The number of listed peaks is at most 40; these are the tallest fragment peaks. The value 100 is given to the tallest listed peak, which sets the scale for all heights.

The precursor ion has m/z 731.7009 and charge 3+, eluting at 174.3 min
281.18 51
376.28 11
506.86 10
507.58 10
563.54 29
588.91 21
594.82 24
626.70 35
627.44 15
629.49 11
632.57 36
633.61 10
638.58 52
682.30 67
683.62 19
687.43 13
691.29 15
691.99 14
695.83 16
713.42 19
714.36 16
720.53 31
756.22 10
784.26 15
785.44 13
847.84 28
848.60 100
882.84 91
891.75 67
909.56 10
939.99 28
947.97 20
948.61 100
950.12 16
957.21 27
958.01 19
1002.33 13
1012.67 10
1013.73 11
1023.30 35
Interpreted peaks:
y2	281.18
b4	626.70
b7	1012.67
b8(2+)	563.54
b12(2+)	784.26
b14(2+)	891.75
b15(2+)	957.21
b14-H2O(2+)	882.84
b16-H2O(2+)	1013.73
y5 or b9(2+)	627.44
Peptide call: [TMT6plex]-IAVIEQELQQANQSMMM, probability 75%
Neutral mass: 2192.081 Da

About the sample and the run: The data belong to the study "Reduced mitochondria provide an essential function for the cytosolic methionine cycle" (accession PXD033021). Organism(s): Paratrimastix pyriformis. The sample: material: cells; tmt channels: differential centrifugation subcellular fractions (LOPIT). The peptides result from digestion with trypsin. Instrument used: Orbitrap Fusion. Fragmentation used: CID. Fragment m/z values are accurate only to about 0.5.